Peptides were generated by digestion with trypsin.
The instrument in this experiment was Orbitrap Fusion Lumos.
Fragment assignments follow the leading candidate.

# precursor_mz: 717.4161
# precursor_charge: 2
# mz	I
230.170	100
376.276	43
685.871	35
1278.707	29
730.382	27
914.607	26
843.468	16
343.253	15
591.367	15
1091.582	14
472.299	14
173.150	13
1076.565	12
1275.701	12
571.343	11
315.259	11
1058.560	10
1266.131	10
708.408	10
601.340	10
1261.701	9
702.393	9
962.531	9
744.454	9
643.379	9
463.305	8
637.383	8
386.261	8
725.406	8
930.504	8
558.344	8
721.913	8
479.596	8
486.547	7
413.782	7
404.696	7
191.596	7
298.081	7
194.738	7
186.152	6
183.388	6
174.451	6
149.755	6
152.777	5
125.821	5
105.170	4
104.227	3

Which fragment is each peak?
- 230.170: whole tag
- 376.276: y1
- 730.382: b4
- 843.468: b5
- 343.253: b1
- 591.367: y3
- 1091.582: y7
- 472.299: b2
- 315.259: a1
- 1058.560: b7
- 708.408: prec-H2O 2+
- 601.340: b3
- 702.393: a4
- 962.531: y6
- 930.504: b6

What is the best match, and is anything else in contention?
1. (tmt)-LEEELSQK(tmt) - very high, 99%